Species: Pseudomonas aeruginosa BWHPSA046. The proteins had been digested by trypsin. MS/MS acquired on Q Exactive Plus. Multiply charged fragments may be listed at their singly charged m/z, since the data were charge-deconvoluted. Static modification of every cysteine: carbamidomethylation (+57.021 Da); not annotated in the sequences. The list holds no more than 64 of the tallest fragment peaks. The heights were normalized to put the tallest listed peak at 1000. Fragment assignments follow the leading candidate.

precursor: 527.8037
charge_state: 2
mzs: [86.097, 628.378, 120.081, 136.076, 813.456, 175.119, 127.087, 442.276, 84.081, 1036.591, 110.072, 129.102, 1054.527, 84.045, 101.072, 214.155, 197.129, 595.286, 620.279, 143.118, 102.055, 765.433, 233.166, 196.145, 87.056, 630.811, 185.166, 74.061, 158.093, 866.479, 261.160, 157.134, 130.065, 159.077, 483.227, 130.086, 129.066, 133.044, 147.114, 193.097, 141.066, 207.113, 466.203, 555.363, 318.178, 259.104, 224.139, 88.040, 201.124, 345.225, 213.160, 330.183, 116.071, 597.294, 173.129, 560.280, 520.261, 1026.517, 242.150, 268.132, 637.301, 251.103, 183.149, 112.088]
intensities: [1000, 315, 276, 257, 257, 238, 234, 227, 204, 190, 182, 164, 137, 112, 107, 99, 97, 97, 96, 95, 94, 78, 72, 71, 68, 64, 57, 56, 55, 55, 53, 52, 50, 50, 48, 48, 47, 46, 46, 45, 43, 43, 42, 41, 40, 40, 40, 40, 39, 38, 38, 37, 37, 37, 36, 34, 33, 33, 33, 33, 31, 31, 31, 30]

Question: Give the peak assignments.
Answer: 175.119 [y(1)], 345.225 [y(3)], 442.276 [y(4)], 555.363 [y(5)], 813.456 [y(8)], 242.150 [b(2)], 158.093 [y(1)-NH3], 224.139 [b(2)-H2O], 101.072 [a(1)], 214.155 [a(2)], 259.104 [int. SGN], 84.045 [Imm-Q-NH3], 86.097 [Imm-L/I], 87.056 [Imm-N], 112.088 [Imm-R-NH3]

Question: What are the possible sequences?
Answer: QLSGNLPLGR [99%]

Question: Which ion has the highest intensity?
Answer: The peak at m/z 86.097 is assigned to Imm-L/I, which represents the immonium ion of leucine or isoleucine.

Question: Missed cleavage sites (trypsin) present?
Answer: It has none.

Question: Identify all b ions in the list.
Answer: b2.

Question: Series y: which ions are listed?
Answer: y1, y3, y4, y5 and y8.